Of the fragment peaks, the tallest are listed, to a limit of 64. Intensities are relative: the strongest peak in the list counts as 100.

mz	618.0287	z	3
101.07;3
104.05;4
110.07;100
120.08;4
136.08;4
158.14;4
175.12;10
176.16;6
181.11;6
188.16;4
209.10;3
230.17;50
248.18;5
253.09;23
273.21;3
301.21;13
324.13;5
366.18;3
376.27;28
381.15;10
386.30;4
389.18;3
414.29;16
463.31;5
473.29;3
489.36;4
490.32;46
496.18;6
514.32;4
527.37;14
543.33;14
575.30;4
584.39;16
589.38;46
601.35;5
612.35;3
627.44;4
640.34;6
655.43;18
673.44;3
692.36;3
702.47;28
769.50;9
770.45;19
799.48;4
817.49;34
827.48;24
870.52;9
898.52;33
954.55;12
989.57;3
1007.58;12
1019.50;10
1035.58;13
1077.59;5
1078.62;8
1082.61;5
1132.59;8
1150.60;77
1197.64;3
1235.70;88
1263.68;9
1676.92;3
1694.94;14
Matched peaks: 110.07 is immonium H | 181.11 is internal-AH-CO | 209.10 is internal-AH | 230.17 is tag ion | 253.09 is internal-HD | 273.21 is a1 | 301.21 is b1 | 324.13 is internal-AHD | 366.18 is internal-HDI | 376.27 is y1 | 381.15 is internal-N[Deamidated]GAH | 386.30 is a2 | 414.29 is b2 | 473.29 is y2-NH3 | 490.32 is y2 | 527.37 is b3 | 584.39 is b4 | 589.38 is y3 | 612.35 is precursor-NH3³⁺ | 627.44 is a5 | 655.43 is b5 | 702.47 is y4 | 770.45 is b6 | 799.48 is y5-H2O | 817.49 is y5 | 827.48 is b7 | 870.52 is a8 | 898.52 is b8 | 954.55 is y6 | 1007.58 is y7-H2O | 1035.58 is b9 | 1082.61 is y8 | 1132.59 is b10-H2O | 1150.60 is b10 | 1197.64 is y9 | 1263.68 is b11
Candidate peptides:
1) [TMT6plex]-ALLGAN[Deamidated]GAHDIVNK[TMT6plex] (confident, 99%)
PTMs: a TMT 6/10/11-plex tag on the N-terminus, deamidation on N6 and a TMT 6/10/11-plex tag on K14 | Calculated monoisotopic mass: 1851.0620 Da | Precursor error: +1.2 ppm | Intensity explained: 74% | Cleavages seen: 13 of 13 | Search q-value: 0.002 | Taxon: Nematostella vectensis | Neutral mass: 1851.064 Da | Residues the ladder does not order: none

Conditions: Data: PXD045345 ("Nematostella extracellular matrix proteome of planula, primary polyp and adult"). Organism(s): Nematostella vectensis. Experimental condition: material: decellularized mesoglea (extracellular matrix). The protease used was trypsin. Instrument used: Q Exactive.